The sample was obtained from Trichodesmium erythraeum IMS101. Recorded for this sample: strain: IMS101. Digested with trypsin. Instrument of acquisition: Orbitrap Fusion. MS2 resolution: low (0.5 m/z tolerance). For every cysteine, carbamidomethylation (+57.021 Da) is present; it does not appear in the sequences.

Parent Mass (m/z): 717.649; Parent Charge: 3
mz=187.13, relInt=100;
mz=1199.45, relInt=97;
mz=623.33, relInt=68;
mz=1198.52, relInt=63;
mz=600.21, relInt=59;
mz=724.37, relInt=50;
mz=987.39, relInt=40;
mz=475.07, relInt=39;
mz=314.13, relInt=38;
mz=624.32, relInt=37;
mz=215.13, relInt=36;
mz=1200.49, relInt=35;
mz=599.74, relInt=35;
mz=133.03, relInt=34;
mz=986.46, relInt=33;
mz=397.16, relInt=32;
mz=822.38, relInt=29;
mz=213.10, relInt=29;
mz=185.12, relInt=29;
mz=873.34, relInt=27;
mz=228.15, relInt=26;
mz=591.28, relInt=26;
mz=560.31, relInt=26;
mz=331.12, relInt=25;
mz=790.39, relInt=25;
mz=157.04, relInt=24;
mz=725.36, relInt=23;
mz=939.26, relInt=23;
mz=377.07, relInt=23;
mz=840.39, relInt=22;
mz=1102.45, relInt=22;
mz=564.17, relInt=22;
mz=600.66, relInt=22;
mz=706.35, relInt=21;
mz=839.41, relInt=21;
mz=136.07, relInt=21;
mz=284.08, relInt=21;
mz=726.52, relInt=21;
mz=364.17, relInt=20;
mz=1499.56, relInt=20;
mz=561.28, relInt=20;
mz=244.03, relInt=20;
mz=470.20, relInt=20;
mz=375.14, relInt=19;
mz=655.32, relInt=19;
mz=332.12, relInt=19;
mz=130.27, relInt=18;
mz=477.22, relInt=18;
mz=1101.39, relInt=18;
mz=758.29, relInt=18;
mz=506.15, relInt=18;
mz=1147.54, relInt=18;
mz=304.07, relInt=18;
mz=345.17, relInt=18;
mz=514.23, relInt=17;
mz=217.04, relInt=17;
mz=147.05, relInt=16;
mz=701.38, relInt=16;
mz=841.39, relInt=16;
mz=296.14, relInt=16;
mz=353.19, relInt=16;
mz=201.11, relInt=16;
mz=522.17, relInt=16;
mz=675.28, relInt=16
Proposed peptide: DVCSFSAGEPDFDTPEHIK, confident, 99%
PTMs: only the fixed ones; Monoisotopic mass: 2149.9262 Da; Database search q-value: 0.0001; Organism: Trichodesmium erythraeum
What each peak is:
ion	m/z
a2	187.13
y5	623.33
y10	1198.52
y10(2+)	600.21
y6	724.37
y5 iso1	624.32
b2	215.13
y8	986.46
y3	397.16
y7-NH3	822.38
y6 iso1	725.36
y15(3+)	564.17
y6-H2O	706.35
y7	839.41
b3	375.14
y11-H2O(2+)	655.32
b9(2+)	477.22
y9	1101.39
y1	147.05